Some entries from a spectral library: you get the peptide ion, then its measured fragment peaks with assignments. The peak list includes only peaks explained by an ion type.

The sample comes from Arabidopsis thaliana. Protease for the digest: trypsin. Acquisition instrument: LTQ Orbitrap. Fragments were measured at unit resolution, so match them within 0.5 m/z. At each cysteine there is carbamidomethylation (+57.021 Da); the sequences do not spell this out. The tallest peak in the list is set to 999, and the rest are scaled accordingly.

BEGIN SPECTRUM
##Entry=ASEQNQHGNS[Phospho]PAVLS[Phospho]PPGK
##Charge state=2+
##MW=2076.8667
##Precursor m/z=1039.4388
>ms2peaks
380.3 (I=24) "y4-18",
398.2 (I=81) "y4",
565.4 (I=35) "y5",
580.4 (I=45) "y6-98",
678.3 (I=15) "y6",
927.4 (I=21) "y9-18",
945.5 (I=49) "y9",
946.5 (I=19) "y9 iso1",
990.7 (I=999) "prec-98^2+",
1133.5 (I=20) "b10",
1301.5 (I=14) "b12",
1400.5 (I=82) "b13",
1401.5 (I=39) "b13 iso1",
1513.6 (I=85) "b14",
1514.7 (I=20) "b14 iso1",
1564.8 (I=21) "y15-98",
1582.6 (I=115) "b15-98",
1583.6 (I=76) "b15-98 iso1"
END SPECTRUM
ID confidence: almost certain, 99%